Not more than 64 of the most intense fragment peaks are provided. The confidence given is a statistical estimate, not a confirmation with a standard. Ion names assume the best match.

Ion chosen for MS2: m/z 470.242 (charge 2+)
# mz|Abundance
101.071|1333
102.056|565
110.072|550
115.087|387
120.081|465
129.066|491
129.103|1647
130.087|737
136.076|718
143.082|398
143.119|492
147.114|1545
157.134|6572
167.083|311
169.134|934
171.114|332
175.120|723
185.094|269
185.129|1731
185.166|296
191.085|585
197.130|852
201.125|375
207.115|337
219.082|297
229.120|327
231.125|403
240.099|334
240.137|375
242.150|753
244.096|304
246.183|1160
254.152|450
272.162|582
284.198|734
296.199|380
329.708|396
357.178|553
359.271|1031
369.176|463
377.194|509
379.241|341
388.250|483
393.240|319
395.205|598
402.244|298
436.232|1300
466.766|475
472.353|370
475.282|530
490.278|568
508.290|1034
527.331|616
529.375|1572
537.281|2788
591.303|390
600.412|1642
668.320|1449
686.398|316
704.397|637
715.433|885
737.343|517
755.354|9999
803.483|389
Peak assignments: Imm-F 120.081; a(2) 157.134; y(1) 175.120; b(2) 185.129; int SM-CO 191.085; int IS 201.125; int SM 219.082; b(3)-H2O 254.152; b(3) 272.162; y(7)-H2O^2 369.176; y(4) 436.232; y(5) 537.281; y(6) 668.320; y(7)-H2O 737.343; y(7) 755.354
Interpretation: AISMTGFGR
Posterior probability: 0.99
Other possibilities: -
Molecular formula: C40H66N12O12S
Calculated mass: 938.4644 Da
Protein match: UPF0701 protein YloC (DEACI_0135, A0A8S0Y4B4)
Position in protein: 2-10
Order taken from the database: A1-I2, G6-G8
Likely co-fragmented peptide: EKHIPVVEQTDAGLLVK (4+), giving y(1) 147.114; y(2) 246.183; b(3) 395.205; y(4) 472.353; b(4) 508.290; y(5) 529.375; y(6) 600.412; y(7) 715.433; b(7) 803.483

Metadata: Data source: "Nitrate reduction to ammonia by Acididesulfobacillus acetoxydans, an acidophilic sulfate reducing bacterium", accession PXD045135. The sample analysed here came from Acididesulfobacillus acetoxydans. Sample conditions: strain: DSM 29876; material: cells; medium: anoxic basal medium with glycerol and yeast extract; time: mid-exponential phase; treatment: nitrate as electron acceptor (20 mM nitrate). Peptides were produced with trypsin as the protease. Acquired on Orbitrap Exploris 480 with HCD.